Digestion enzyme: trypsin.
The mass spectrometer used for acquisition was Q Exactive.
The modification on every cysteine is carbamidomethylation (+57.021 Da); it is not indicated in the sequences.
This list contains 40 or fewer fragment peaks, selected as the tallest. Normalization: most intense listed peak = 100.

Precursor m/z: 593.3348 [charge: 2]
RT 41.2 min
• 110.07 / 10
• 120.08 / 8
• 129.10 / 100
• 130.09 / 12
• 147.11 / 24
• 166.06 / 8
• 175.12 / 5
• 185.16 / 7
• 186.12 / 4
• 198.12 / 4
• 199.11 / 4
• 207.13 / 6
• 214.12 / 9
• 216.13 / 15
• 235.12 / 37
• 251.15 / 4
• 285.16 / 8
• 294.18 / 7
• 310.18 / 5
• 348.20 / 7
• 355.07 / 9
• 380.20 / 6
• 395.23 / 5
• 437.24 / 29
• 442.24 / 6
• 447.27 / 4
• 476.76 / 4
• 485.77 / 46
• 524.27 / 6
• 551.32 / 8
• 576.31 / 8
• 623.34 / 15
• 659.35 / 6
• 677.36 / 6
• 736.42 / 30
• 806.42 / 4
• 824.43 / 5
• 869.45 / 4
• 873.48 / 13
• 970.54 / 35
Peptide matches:
- SKPHLVETFK - confident
PTMs: none | Chemical formula: C55H88N14O15 | Explained intensity: 83% | Cleavages seen: 8 of 9 | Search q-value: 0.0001 | Order not shown by the fragments: S1-K2
Ions assigned:
ion	m/z
immonium H	110.07
immonium F	120.08
y1-H2O	129.10
y1-NH3	130.09
y1	147.11
b2-H2O	198.12
b2-NH3	199.11
int. PH-CO	207.13
b2	216.13
int. PH	235.12
int. HL	251.15
y2	294.18
int. PHL	348.20
y3	395.23
y7^2	437.24
int. PHLV	447.27
y8-H2O^2	476.76
y8^2	485.77
y4	524.27
int. PHLVE	576.31
y5	623.34
int. PHLVET	677.36
y6	736.42
y7	873.48
y8	970.54